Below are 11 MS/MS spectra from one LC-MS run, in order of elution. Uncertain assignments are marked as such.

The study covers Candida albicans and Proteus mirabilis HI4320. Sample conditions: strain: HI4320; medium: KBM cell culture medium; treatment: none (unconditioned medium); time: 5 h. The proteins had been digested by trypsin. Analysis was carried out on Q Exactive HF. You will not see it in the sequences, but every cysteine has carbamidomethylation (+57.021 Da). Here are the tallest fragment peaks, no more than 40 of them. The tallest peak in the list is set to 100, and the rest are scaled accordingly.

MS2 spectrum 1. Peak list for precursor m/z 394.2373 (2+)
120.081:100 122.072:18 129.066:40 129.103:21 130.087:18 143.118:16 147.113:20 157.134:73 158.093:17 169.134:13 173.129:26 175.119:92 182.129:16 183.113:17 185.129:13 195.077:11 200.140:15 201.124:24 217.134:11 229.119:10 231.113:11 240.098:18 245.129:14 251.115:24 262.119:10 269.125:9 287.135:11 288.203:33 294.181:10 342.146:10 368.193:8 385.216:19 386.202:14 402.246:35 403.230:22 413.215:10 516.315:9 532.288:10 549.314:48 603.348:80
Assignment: AISIVER
Reliability: fairly high
Other candidates: none
Mods: none | Explained intensity: 36% | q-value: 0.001 | Residues the ladder does not order: A1-I2, V5-E6
Assignments: 157.134 a2; 158.093 y1-17; 175.119 y1; 185.129 b2; 287.135 y2-17; 385.216 y3-18; 386.202 y3-17; 403.230 y3; 516.315 y4; 603.348 y5

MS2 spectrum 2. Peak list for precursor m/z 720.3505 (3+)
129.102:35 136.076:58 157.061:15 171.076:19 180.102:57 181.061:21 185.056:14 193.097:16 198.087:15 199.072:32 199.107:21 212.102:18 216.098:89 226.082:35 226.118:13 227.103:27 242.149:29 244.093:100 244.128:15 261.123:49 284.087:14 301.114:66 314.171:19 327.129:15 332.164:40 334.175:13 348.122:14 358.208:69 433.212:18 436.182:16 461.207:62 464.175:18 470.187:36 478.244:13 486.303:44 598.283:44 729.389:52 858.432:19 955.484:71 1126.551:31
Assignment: NEGYLQSQLGNPEGADKPNK
Reliability: fairly high
Other candidates: none
Mods: none | Explained intensity: 69% | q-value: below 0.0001 | Residues the ladder does not order: N1-E2, L5-L9, G10-N11, G14-D16, P18-K20
Assignments: 129.102 y1-18; 136.076 Y immonium; 199.107 internal PE-28; 212.102 internal NP; 216.098 a2; 226.082 b2-18; 227.103 internal PE; 242.149 internal LQ; 244.093 b2; 244.128 y2-17; 284.087 b3-17; 301.114 b3; 334.175 internal GYL; 358.208 y3; 436.182 a4; 464.175 b4; 470.187 internal PEGAD; 478.244 y9^2; 486.303 y4; 598.283 internal PEGADK; 729.389 y7; 858.432 y8; 955.484 y9; 1126.551 y11

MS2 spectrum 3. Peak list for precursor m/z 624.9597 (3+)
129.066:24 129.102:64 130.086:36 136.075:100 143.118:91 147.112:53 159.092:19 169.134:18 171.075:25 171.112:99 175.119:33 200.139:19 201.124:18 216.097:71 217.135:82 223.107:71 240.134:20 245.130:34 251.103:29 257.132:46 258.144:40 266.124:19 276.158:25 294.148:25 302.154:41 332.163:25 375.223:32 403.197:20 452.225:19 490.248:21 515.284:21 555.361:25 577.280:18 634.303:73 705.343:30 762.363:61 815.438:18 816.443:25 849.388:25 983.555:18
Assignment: VAMISYSTGNSGAGSDVEK
Reliability: high
Other candidates: none
Mods: none | Explained intensity: 77% | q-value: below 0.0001 | Residues the ladder does not order: V1-A2, I4-N10
Assignments: 129.066 internal GA; 129.102 y1-18; 130.086 y1-17; 136.075 Y immonium; 143.118 a2; 147.112 y1; 171.112 b2; 201.124 internal IS; 216.097 internal SGA; 217.135 internal MI-28; 223.107 internal SY-28; 245.130 internal MI; 251.103 internal SY; 258.144 y2-18; 276.158 y2; 302.154 b3; 332.163 internal MIS; 375.223 y3; 403.197 internal AMIS; 490.248 y4; 577.280 y5; 634.303 y6; 705.343 y7; 762.363 y8; 849.388 y9

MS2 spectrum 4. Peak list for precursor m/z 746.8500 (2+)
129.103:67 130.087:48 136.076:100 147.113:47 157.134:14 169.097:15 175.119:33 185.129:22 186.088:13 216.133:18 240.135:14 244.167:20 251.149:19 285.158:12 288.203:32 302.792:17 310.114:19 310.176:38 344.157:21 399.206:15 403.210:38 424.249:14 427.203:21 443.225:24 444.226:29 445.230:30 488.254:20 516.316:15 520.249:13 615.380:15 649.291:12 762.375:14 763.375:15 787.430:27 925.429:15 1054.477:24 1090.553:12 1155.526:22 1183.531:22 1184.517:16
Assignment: TFRDELYEEYK
Reliability: high
Other candidates: none
Mods: none | Explained intensity: 43% | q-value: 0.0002 | Residues the ladder does not order: T1-D4
Assignments: 129.103 y1-18; 130.087 y1-17; 136.076 Y immonium; 147.113 y1; 310.176 y2; 520.249 b4; 649.291 b5; 762.375 b6; 925.429 b7; 1054.477 b8; 1155.526 a9; 1183.531 b9

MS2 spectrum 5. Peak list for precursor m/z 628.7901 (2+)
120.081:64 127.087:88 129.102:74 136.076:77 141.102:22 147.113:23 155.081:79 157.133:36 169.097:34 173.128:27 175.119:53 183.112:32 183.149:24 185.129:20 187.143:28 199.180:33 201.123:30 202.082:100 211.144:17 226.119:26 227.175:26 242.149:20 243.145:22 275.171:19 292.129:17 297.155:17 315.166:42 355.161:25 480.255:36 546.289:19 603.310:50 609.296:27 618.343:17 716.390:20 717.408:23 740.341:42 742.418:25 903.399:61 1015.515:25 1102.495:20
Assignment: GPAQYMEAFSR
Reliability: high
Other candidates: none
Mods: none | Explained intensity: 41% | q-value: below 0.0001 | Residues the ladder does not order: G1-P2, A8-S10
Assignments: 120.081 F immonium; 127.087 a2; 136.076 Y immonium; 155.081 b2; 175.119 y1; 226.119 b3; 297.155 internal PAQ; 480.255 y4; 609.296 y5; 740.341 y6; 903.399 y7; 1102.495 y9
Further peaks fit a co-eluting peptide: ALGANLVLTEGAK [z=2] - 147.113 y1; 185.129 b2; 242.149 b3; 275.171 y3; 618.343 y6; 717.408 y7

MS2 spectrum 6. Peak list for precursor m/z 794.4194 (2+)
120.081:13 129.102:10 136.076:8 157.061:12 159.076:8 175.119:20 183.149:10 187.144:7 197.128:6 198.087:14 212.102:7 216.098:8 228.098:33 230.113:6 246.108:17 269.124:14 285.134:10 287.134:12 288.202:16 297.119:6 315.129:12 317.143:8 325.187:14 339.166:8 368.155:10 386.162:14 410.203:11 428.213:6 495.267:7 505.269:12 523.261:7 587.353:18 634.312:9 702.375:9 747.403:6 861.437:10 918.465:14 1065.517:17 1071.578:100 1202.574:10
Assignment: SSAASIPLNIETQTR
Reliability: high
Other candidates: none
Mods: none | Explained intensity: 51% | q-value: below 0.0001 | Residues the ladder does not order: S1-A3, S5-I6, P7-L8, T12-T14
Assignments: 157.061 b2-18; 159.076 internal SA; 175.119 y1; 212.102 internal TQ-18; 228.098 b3-18; 230.113 internal TQ; 246.108 b3; 317.143 b4; 325.187 internal PLN; 386.162 b5-18; 505.269 y4; 634.312 y5; 747.403 y6; 861.437 y7; 1071.578 y9
Further peaks fit a co-eluting peptide: AGSAVHFTDDLGELR [z=2] - 216.098 b3; 287.134 b4; 288.202 y2; 523.261 b6; 587.353 y5; 702.375 y6; 1065.517 y9; 1202.574 y10

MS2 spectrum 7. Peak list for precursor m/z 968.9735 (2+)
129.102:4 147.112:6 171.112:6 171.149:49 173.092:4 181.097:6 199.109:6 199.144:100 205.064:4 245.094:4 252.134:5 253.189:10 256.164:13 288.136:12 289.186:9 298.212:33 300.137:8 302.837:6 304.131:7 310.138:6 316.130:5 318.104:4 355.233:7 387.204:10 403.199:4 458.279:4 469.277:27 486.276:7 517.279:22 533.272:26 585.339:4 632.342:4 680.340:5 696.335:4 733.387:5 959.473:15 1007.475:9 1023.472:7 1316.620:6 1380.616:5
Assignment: VVVVGMVDDPETYPM[+15.9949]AAK
Reliability: medium
Other candidates: VVVVGM[+15.9949]VDDPETYPMAAK [very low]
Assignments (best match): 129.102 y1-18; 147.112 y1; 171.149 a2; 199.144 b2; 245.094 internal PM[+15.9949]; 256.164 internal VVG; 288.136 internal VGM; 289.186 y3; 298.212 b3; 316.130 internal PM[+15.9949]A; 355.233 internal VVVG; 387.204 internal VVGM; 469.277 y5-64; 533.272 y5; 585.339 b6; 696.335 y6; 733.387 y7-64; 959.473 y9-64; 1023.472 y9

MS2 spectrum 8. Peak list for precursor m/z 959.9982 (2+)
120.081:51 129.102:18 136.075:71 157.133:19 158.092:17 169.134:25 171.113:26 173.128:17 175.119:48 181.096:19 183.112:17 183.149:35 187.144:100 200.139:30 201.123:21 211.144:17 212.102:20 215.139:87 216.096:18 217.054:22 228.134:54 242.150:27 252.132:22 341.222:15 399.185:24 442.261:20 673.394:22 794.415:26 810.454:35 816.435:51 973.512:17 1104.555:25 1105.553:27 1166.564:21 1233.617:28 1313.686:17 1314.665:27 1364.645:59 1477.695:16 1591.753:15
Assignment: TIINIMEMYHALQVSR
Reliability: high
Other candidates: none
Mods: none | Explained intensity: 57% | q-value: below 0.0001 | Residues the ladder does not order: T1-I2, A11-S15
Assignments: 136.075 Y immonium; 158.092 y1-17; 175.119 y1; 187.144 a2; 200.139 internal IN-28; 215.139 b2; 228.134 internal IN; 242.150 internal LQ; 442.261 b4; 673.394 y6; 810.454 y7; 973.512 y8; 1104.555 y9; 1105.553 y9+i; 1233.617 y10; 1364.645 y11; 1477.695 y12; 1591.753 y13

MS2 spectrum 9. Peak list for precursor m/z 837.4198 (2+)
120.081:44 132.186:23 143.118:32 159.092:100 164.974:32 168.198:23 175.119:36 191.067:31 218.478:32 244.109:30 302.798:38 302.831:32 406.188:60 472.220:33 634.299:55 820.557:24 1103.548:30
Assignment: LDWGVAVLADLDACR
Reliability: fairly high
Other candidates: none
Mods: only the fixed ones | Explained intensity: 52% | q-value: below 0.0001 | Residues the ladder does not order: L1-G4, A6-D10, L11-D12, A13-C14
Assignments: 159.092 W immonium; 175.119 y1; 244.109 internal WG; 406.188 y3; 472.220 b4; 634.299 y5; 1103.548 y10

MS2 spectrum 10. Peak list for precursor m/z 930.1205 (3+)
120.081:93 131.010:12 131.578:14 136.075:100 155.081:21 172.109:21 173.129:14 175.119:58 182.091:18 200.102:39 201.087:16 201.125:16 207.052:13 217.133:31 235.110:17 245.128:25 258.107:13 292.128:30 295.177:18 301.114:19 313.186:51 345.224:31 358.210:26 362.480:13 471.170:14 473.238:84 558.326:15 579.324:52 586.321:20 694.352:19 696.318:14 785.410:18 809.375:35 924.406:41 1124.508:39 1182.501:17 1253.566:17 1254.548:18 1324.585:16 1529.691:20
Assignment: QAIPFLDIAYQGFAESLDDDAYAVR
Reliability: high
Other candidates: none
Mods: none | Explained intensity: 82% | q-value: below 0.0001 | Residues the ladder does not order: Q1-A2, P4-D7, I8-F13, S16-L17, A21-Y22, A23-V24
Assignments: 120.081 F immonium; 136.075 Y immonium; 172.109 a2; 173.129 internal SL-28; 175.119 y1; 182.091 b2-18; 200.102 b2; 201.087 internal AE; 201.125 internal SL; 217.133 internal PF-28; 235.110 internal AY; 245.128 internal PF; 292.128 internal YQ; 295.177 b3-18; 313.186 b3; 345.224 y3; 358.210 internal IPF; 473.238 internal PFLD; 579.324 y5; 586.321 internal PFLDI; 694.352 y6; 785.410 b7; 809.375 y7; 924.406 y8; 1124.508 y10; 1253.566 y11; 1324.585 y12

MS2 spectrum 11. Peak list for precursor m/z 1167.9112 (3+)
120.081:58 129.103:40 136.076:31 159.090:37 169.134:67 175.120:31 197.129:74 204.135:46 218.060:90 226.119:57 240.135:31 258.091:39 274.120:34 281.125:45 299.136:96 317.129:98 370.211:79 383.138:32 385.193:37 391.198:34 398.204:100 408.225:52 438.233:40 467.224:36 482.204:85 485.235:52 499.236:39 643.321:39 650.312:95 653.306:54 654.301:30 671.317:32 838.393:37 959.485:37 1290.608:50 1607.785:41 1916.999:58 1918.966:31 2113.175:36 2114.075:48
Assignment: GCVMASLPSNVSWPVPVIGFISHLDTSPDFSGK
Reliability: fairly high
Other candidates: none
Mods: only the fixed ones | Explained intensity: 51% | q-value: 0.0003 | Residues the ladder does not order: G1-C2, M4-V15, P16-I18, G19-I21, S22-D25, T26-S27, P28-D29, F30-S31, G32-K33
Assignments: 120.081 F immonium; 129.103 y1-18; 159.090 W immonium; 204.135 y2; 218.060 b2; 281.125 internal PSN-18; 299.136 internal PSN; 317.129 b3; 398.204 internal PSNV; 438.233 y4; 467.224 internal HLDT; 485.235 internal PSNVS; 650.312 y6; 671.317 internal PSNVSW; 838.393 y8; 1290.608 y12; 1607.785 y15; 1916.999 y18